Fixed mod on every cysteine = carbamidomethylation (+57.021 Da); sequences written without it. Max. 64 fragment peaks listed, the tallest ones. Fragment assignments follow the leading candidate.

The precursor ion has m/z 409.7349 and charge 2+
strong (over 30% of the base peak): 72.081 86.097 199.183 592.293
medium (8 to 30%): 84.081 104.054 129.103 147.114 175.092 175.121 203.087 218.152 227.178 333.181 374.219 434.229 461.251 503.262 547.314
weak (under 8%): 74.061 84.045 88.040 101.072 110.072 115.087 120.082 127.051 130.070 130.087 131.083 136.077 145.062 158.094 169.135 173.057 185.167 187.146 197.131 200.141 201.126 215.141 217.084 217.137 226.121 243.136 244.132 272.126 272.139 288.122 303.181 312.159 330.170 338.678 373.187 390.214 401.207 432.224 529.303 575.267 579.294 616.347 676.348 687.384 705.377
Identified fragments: 175.121: y1, 390.214: y3, 461.251: y4, 592.293: y5, 705.377: y6, 227.178: b2, 158.094: y1-NH3, 272.139: y2-NH3, 373.187: y3-NH3, 575.267: y5-NH3, 199.183: a2, 175.092: MA-CO internal, 203.087: MA internal, 74.061: immonium T, 86.097: immonium L/I, 104.054: immonium M
Assignment: IIMATNR
Confidence: 99%
Alternatives: none
Modified residues: none | Calculated monoisotopic mass: 817.4480 Da | Bond coverage: 5 of 6 | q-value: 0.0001 | Measured neutral mass: 817.455 Da | Order taken from the database: T5-N6

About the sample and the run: Species sampled: Saccharomyces cerevisiae. Digested with trypsin. The spectra were recorded with HCD fragmentation.